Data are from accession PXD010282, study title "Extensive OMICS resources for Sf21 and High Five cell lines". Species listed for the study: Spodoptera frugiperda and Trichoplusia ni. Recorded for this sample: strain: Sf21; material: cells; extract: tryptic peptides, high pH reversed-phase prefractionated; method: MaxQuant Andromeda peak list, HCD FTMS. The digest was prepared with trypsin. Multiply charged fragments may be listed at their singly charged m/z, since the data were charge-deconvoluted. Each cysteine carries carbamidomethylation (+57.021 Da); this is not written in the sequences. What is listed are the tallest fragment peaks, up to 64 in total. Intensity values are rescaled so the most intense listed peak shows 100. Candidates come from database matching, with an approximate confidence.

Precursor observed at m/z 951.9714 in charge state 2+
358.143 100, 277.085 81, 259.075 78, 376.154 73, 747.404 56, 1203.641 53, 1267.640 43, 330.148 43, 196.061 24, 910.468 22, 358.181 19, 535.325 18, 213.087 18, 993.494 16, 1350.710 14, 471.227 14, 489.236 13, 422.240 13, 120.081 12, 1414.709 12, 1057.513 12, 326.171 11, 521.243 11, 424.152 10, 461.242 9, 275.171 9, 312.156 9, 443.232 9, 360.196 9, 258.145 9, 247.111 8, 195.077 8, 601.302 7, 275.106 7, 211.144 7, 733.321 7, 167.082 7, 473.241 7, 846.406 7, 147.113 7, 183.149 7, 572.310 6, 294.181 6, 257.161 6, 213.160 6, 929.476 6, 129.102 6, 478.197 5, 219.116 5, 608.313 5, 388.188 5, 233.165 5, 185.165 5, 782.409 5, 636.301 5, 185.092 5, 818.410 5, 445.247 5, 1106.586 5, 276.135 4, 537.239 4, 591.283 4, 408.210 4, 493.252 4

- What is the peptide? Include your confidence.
    EM[+15.9949]VLFPLM[+15.9949]YPDLFQK	secure, 99%

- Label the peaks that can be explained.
  imm F = 120.081 | y1-H2O+ = 129.102 | y1+ = 147.113 | internal PL-CO = 183.149 | internal VL-CO = 185.165 | internal PL = 211.144 | b2-CH4SO+ = 213.087 | internal VL = 213.160 | internal M[+15.9949]V-CO = 219.116 | internal M[+15.9949]V = 247.111 | y2-H2O+ = 257.161 | y2-NH3+ = 258.145 | b2-H2O+ = 259.075 | y2+ = 275.171 | internal FQ = 276.135 | b2+ = 277.085 | b3-CH4SO+ = 312.156 | internal PDL = 326.171 | b3-H2O+ = 358.143 | internal PLM[+15.9949] = 358.181 | internal M[+15.9949]VL = 360.196 | b3+ = 376.154 | y3+ = 422.240 | a4+ = 461.242 | b4-H2O+ = 471.227 | internal PDLF = 473.241 | b4+ = 489.236 | internal PLM[+15.9949]Y = 521.243 | y4+ = 535.325 | b5-CH4SO+ = 572.310 | internal PDLFQ = 601.302 | a5+ = 608.313 | b5+ = 636.301 | internal PLM[+15.9949]YPD = 733.321 | y6+ = 747.404 | y7+ = 910.468 | b8-CH4SO+ = 929.476 | y8+ = 1057.513 | y9-CH4SO+ = 1106.586 | y10-CH4SO+ = 1203.641 | y10+ = 1267.640 | y11-CH4SO+ = 1350.710 | y11+ = 1414.709

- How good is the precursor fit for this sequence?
  By calculation the m/z is 951.9726, which means an error of -1.3 ppm.